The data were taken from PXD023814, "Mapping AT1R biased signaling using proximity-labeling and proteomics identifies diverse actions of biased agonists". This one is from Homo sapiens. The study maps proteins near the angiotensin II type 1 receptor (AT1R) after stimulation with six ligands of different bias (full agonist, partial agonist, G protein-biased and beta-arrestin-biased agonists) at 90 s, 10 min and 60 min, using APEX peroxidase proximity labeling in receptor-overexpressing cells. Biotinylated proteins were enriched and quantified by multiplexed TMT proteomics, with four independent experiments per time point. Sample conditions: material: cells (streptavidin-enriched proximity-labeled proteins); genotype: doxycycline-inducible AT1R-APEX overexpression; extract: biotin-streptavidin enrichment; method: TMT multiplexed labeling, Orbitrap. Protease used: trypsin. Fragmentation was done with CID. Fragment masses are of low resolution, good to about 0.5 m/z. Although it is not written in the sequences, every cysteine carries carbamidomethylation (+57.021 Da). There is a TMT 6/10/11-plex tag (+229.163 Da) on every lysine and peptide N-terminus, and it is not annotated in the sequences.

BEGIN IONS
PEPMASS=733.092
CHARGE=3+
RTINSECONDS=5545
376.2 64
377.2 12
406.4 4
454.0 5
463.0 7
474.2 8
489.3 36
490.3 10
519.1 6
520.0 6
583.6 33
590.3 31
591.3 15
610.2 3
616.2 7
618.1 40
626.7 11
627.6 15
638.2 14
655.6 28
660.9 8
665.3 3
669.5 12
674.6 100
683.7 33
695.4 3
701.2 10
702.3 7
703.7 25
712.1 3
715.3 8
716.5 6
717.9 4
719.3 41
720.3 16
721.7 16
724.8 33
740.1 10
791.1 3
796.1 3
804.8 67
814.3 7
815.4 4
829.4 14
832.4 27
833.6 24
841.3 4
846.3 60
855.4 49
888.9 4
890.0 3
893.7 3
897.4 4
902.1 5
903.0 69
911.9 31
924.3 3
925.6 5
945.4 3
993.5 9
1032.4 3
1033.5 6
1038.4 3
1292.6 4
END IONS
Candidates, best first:
1. NEHNSILQSLLETLK (99%)
Mods: only the fixed ones
Calculated mass: 2196.2520 Da
Share of listed intensity explained: 46%
Backbone bonds with an ion: 9 of 14
Stretches of unproven order: N1-H3, N4-I6, L7-Q8
Assignments: 376.2 y1; 377.2 y1 iso1; 489.3 y2; 490.3 y2 iso1; 583.6 b8²⁺; 590.3 y3; 591.3 y3 iso1; 610.2 b3; 626.7 b9²⁺; 683.7 b10²⁺; 701.2 y4-H2O; 719.3 y4; 720.3 y4 iso1; 740.1 b11²⁺; 804.8 b12²⁺; 832.4 y5; 855.4 b13²⁺; 911.9 b14²⁺; 924.3 b6; 945.4 y6; 1032.4 y7